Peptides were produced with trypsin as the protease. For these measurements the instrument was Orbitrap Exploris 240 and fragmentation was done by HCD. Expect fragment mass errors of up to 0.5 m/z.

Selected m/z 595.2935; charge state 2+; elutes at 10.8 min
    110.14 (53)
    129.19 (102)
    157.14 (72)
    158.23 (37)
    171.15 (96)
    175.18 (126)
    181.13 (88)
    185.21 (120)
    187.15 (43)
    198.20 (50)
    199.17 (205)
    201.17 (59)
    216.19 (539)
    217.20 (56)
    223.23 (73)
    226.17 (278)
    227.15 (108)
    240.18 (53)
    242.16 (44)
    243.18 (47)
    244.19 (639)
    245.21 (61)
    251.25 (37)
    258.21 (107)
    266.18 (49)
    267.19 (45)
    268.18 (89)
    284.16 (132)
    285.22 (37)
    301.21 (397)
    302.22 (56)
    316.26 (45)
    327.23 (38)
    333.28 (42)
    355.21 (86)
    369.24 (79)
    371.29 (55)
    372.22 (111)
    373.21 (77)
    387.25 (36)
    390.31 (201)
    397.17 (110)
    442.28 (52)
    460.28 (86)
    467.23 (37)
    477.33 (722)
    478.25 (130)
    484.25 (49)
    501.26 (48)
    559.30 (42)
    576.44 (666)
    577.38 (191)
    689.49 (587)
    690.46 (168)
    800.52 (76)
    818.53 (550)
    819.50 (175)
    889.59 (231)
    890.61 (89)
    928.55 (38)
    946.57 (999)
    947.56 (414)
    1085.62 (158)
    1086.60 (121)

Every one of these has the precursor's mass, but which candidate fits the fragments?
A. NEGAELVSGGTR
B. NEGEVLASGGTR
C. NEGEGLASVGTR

Answer: A (NEGAELVSGGTR).

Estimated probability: 0.99
Identified fragments: 946.57 y10; 477.33 y5; 576.44 y6; 244.19 b2; 689.49 y7; 818.53 y8; 216.19 a2; 947.56 y10 M+1; 301.21 b3; 226.17 b2-H2O; 889.59 y9; 390.31 y4; 577.38 y6 M+1; 819.50 y8 M+1; 690.46 y7 M+1; 284.16 b3-NH3; 478.25 y5 M+1; 175.18 y1; 372.22 b4; 258.21 y2-H2O; 890.61 y9 M+1; 460.28 y5-NH3; 355.21 b4-NH3; 157.14 y1-H2O; 484.25 b5-NH3; 501.26 b5; 316.26 y3-NH3; 333.28 y3; 559.30 y6-NH3; 928.55 y10-H2O